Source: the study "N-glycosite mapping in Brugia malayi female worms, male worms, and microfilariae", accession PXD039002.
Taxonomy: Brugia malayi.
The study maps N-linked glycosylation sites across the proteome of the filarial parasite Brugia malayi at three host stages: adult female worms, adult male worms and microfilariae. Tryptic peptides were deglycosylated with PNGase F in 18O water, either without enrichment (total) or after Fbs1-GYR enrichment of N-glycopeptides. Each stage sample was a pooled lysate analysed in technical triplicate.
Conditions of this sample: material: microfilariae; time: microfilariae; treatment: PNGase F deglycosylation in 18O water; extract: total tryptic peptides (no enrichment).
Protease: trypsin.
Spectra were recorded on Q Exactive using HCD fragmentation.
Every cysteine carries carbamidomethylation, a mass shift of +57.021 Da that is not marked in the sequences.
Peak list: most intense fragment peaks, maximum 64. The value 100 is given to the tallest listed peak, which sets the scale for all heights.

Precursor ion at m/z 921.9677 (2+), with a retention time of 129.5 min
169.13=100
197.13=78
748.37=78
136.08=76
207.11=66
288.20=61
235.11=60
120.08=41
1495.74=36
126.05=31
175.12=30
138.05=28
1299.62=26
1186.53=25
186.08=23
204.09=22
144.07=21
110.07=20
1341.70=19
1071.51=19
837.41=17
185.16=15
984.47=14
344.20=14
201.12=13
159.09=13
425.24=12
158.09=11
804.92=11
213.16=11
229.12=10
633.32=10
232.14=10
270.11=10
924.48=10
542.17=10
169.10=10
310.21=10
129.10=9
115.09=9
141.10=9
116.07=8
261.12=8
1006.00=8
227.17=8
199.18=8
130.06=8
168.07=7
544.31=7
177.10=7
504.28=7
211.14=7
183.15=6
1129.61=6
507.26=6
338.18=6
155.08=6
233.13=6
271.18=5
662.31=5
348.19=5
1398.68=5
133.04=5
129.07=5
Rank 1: AYIPVIDSFGFETDLR [confident]
Molecular formula: C86H127N19O26; Mass error: +0.5 ppm; Share of listed intensity explained: 70%; Bonds covered: 12 of 15; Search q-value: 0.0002; Protein match: BMA-EFTU-2 (bma-eftu-2, A0A1U7F448); Location: 878-893; Species: Brugia malayi; Measured neutral mass: 1841.921 Da; Order not shown by the fragments: A1-Y2, G10-F11, T13-D14
Identified fragments: 120.08 -> immonium F, 136.08 -> immonium Y, 158.09 -> y1-17, 169.13 -> PV-28 internal, 175.12 -> y1, 183.15 -> IP-28 internal, 185.16 -> VI-28 internal, 197.13 -> PV internal, 201.12 -> ID-28 internal, 207.11 -> a2, 211.14 -> IP internal, 213.16 -> VI internal, 229.12 -> ID internal, 235.11 -> b2, 271.18 -> y2-17, 288.20 -> y2, 310.21 -> IPV internal, 348.19 -> b3, 425.24 -> PVID internal, 504.28 -> y4, 544.31 -> b5, 633.32 -> y5, 748.37 -> y13^2+, 804.92 -> y14^2+, 837.41 -> y7, 984.47 -> y8, 1071.51 -> y9, 1186.53 -> y10, 1299.62 -> y11, 1398.68 -> y12, 1495.74 -> y13